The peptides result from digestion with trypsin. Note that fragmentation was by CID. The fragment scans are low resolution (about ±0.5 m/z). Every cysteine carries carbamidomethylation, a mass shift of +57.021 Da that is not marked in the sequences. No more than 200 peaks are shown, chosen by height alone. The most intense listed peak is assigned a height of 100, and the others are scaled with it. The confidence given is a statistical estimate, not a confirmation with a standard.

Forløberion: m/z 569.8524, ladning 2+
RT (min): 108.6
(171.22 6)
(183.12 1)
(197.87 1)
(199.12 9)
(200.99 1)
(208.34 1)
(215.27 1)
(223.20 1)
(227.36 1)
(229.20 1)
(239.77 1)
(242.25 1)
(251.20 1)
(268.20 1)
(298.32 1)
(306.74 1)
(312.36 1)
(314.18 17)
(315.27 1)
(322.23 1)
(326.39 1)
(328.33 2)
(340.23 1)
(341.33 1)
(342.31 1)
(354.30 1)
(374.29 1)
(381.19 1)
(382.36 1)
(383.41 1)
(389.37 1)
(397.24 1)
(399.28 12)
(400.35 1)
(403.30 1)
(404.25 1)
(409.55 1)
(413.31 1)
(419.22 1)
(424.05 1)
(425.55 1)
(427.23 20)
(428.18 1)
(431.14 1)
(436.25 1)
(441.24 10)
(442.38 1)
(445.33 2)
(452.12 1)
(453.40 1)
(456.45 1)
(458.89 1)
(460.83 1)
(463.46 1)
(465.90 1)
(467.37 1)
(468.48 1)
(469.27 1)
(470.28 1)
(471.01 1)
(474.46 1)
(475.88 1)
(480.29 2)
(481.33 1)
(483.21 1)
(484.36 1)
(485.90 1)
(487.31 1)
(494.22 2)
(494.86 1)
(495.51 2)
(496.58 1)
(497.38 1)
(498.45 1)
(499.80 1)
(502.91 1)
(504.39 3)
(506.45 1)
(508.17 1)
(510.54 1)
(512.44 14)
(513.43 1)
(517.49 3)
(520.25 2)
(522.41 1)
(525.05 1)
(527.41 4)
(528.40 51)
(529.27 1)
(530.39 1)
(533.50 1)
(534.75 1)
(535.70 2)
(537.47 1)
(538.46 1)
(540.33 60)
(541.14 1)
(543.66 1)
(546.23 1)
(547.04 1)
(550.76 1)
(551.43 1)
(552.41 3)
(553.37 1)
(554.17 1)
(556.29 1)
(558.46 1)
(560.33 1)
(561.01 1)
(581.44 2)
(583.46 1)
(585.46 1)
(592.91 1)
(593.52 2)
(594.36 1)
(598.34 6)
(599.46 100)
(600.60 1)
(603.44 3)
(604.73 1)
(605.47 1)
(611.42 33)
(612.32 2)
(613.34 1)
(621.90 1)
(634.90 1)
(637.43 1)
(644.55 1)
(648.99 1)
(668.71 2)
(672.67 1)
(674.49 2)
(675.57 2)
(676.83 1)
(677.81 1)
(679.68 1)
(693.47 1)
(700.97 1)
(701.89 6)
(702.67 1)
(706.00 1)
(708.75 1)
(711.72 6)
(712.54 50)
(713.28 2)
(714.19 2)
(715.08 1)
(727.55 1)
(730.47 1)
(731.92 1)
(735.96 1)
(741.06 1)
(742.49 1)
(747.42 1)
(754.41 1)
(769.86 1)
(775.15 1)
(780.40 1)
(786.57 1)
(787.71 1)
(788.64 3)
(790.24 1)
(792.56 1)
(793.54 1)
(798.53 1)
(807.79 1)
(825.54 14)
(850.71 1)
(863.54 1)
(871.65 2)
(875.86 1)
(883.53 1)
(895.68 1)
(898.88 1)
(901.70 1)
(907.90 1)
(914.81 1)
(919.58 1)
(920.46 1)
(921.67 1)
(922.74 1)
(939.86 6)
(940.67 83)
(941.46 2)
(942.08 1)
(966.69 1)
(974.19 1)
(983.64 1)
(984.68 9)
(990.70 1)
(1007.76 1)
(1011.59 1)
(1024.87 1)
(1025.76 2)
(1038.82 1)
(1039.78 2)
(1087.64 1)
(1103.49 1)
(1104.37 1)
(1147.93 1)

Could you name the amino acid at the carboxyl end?
Lysine (K).

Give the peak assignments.
m/z 528.40: y4
m/z 599.46: y5 +A
m/z 712.54: y6 +L
m/z 825.54: y7 +L
m/z 940.67: y8 +D
m/z 199.12: b2 +VV
m/z 314.18: b3 +D
m/z 427.23: b4 +L
m/z 540.33: b5 +L
m/z 611.42: b6 +A
m/z 984.68: b9 +PYI
m/z 593.52: b6-H2O
m/z 171.22: a2
m/z 399.28: a4
m/z 512.44: a5
m/z 428.18: b4 isotope
m/z 529.27: y4 isotope
m/z 541.14: b5 isotope
m/z 594.36: b6-H2O isotope
m/z 600.60: y5 isotope
m/z 612.32: b6 isotope

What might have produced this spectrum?
VVDLLAPYIK[Label:13C(6)15N(2)] (confidence 99%)